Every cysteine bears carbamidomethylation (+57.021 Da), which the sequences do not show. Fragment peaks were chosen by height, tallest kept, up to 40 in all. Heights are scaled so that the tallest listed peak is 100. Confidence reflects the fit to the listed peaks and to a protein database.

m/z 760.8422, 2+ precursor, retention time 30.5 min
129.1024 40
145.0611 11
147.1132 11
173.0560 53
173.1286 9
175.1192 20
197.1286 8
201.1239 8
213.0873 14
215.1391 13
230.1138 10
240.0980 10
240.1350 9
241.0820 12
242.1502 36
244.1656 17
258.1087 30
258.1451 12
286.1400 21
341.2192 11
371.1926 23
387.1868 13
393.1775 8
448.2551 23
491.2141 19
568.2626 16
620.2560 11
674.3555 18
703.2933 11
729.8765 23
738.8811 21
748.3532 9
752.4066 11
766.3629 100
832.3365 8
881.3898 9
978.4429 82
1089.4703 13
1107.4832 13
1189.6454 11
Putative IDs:
- (+43.01)-EIQEPDPTYEEK - 99%
PTMs: carbamylation on the N-terminus; Formula: C65H97N15O27; Matched intensity: 71%; Bond coverage: 8 of 11; Protein match: SWI/SNF-related matrix-associated actin-dependent regulator of chromatin subfamily A member 5 (SMARCA5, O60264); Residues: 72-83; Protein's organism: Homo sapiens; Neutral mass: 1519.670 Da; Residues the ladder does not order: P7-T8, Y9-E11
Annotated peaks:
129.10: y1-H2O
145.06: a1
147.11: y1
173.06: b1
213.09: int PD
230.11: int QE-CO
240.10: int QE-H2O
242.15: int IQ
258.11: int QE
258.15: a2
286.14: b2
371.19: int IQE
387.19: y3-H2O
491.21: int PTYE
568.26: y4
620.26: int PTYEE
703.29: int PDPTYE
748.35: y6-H2O
766.36: y6
881.39: y7
978.44: y8
1089.47: y9-H2O
1107.48: y9

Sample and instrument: This sample is of Homo sapiens origin. Sample conditions: clinical group: histologically normal; time: adult; material: monocytes; extract: basic reversed-phase peptide fractionation; method: basic reversed-phase fractionation, LTQ Orbitrap Elite; fraction: 02. The protease used was trypsin. Fragmentation was done with HCD.